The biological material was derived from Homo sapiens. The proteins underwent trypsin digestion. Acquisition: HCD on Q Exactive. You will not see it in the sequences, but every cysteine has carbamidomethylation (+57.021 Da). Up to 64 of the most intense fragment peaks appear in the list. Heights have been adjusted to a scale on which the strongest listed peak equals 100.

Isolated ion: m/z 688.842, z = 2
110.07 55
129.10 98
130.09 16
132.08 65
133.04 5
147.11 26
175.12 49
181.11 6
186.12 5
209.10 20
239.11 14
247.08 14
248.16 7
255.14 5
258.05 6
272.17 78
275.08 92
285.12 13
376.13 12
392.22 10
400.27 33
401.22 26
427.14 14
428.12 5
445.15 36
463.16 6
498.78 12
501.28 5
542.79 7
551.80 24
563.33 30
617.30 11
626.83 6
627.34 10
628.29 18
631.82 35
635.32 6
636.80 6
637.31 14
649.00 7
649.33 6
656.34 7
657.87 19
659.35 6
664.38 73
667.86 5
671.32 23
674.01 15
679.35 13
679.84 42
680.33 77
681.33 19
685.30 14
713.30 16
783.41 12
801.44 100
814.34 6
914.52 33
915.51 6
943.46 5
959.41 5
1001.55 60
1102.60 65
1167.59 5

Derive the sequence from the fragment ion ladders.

At charge 2+, a precursor m/z of 688.842 gives a neutral mass of 1375.669 Da.

Here is the y series, read from the C-terminus and starting from water plus a proton (19.018):
y1 175.12: +156.10 = R
y2 272.17: +97.05 = P
y3 400.27: +128.10 = K
y4 563.33: +163.06 = Y
y5 664.38: +101.05 = T
y6 801.44: +137.06 = H
y7 914.52: +113.08 = L/I
y8 1001.55: +87.03 = S
y9 1102.60: +101.05 = T
Going from the last y ion to the whole peptide (MH+): 274.08 = a gap that could be C(+57.02) + N

Take a proton (1.007) as the start and read the b series from the N-terminus:
b2 275.08: +274.07 = a gap that could be C(+57.02) + N
b3 376.13: +101.05 = T
b4 463.16: +87.03 = S
b6 713.30: +250.14 = a gap that could be H + L/I
b7 814.34: +101.04 = T

Reading, N- to C-terminus: [274.07 Da]TSLHTYKPR (unresolved stretches are given as masses). L = Leu or Ile.

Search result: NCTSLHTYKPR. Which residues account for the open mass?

NC(cam) weighs 274.074, for the gap of 274.07.
Total: 1375.667 Da calculated, 1375.669 Da from the precursor.

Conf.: almost certain
Assigned peaks: {"801.44": "y6", "275.08": "b2", "272.17": "y2", "680.33": "prec-NH3++", "664.38": "y5", "1102.60": "y9", "1001.55": "y8", "110.07": "immonium H", "175.12": "y1", "679.84": "prec-H2O++", "445.15": "b4-H2O", "631.82": "y10++", "400.27": "y3", "914.52": "y7", "563.33": "y4", "401.22": "y6++", "551.80": "y9++", "713.30": "b6", "239.11": "int. HT", "685.30": "a6", "247.08": "a2", "376.13": "b3", "392.22": "y6-H2O++", "542.79": "y9-H2O++", "258.05": "b2-NH3", "463.16": "b4", "814.34": "b7", "959.41": "b8-H2O", "133.04": "immonium C(cam)", "501.28": "y8++", "255.14": "y2-NH3"}